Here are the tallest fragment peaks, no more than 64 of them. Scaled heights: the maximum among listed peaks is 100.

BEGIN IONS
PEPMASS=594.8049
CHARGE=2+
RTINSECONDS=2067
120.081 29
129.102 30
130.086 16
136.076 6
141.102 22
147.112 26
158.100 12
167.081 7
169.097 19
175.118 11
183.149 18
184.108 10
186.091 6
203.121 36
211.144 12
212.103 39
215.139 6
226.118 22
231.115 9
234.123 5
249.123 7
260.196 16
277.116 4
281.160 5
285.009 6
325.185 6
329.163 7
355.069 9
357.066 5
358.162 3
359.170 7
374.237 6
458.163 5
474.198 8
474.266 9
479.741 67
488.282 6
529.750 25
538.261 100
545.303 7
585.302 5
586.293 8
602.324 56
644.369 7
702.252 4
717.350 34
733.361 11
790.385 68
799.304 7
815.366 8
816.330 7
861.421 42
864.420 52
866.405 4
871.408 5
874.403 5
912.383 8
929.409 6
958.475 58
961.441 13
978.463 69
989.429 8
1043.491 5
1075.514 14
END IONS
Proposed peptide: LPNFDNNNIK
Probability: 99%
Formula: C52H81N15O17 | Theoretical neutral mass: 1187.5935 Da | Explained intensity: 55% | Bond coverage: 9 of 9
Peak identities: 120.081 [immonium F]; 129.102 [y1-H2O]; 130.086 [y1-NH3]; 147.112 [y1]; 183.149 [a2]; 184.108 [internal PN-CO]; 211.144 [b2]; 212.103 [internal PN]; 260.196 [y2]; 325.185 [b3]; 359.170 [internal PNF]; 374.237 [y3]; 458.163 [internal DNNN]; 474.198 [internal PNFD]; 488.282 [y4]; 529.750 [y9-NH3++]; 538.261 [y9++]; 585.302 [y5-NH3]; 586.293 [precursor-NH3++]; 602.324 [y5]; 717.350 [y6]; 815.366 [b7]; 864.420 [y7]; 912.383 [b8-NH3]; 929.409 [b8]; 961.441 [y8-NH3]; 978.463 [y8]; 1075.514 [y9]

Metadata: In terms of species, the sample is from Homo sapiens. The peptide ions were fragmented by HCD.